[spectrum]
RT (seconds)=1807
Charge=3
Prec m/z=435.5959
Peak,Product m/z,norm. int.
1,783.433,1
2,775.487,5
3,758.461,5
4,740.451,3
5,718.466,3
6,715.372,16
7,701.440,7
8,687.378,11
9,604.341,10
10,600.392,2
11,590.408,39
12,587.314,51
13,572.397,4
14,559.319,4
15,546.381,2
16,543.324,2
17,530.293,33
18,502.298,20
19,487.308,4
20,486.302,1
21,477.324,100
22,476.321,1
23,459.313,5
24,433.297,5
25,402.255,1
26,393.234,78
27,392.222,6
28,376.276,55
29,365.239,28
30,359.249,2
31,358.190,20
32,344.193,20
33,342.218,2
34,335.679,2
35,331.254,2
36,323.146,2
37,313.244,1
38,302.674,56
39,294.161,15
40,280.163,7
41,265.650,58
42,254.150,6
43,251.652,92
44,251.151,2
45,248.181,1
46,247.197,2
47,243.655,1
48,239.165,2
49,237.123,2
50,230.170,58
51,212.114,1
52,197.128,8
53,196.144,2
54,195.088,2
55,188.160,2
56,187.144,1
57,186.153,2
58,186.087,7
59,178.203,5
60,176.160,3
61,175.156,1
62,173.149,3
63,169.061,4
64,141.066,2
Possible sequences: {"[TMT6plex]-YHGQLTK[TMT6plex]": "very strong, 99%"}
Molecular formula: C54[13C]8H99N13[15N]2O15; Matched intensity: 70%; Source protein: Carnitine O-palmitoyltransferase 2, mitochondrial (Cpt2, P52825); Protein's organism: Mus musculus; Measured neutral mass: 1303.766 Da
Ion assignments:
ion	m/z
y2	477.324
b1	393.234
cleaved tag	230.170
b2++	265.650
y1	376.276
b3	587.314
y3	590.408
b2	530.293
a1	365.239
b4++	358.190
a2	502.298
b4	715.372
b3++	294.161
a4	687.378
y4-NH3	701.440
int GQ	186.087
y5-NH3	758.461
y2-H2O	459.313
y5	775.487
y3-H2O	572.397
a3	559.319
y4	718.466
int HG	195.088
y1-NH3	359.249
y2++	239.165
int HGQ	323.146

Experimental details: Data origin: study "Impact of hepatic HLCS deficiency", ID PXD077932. The biological material was derived from Mus musculus. Sample details: run type: fraction series; material: liver; genotype: Hlcs floxed; time: 24 h fasted; tmt mix: eGFP-injected control and iCre-injected Hlcs liver knockout; fraction: 7. Enzymatic digestion was performed using trypsin. Mass spectrometer Orbitrap Fusion Lumos, fragmentation HCD.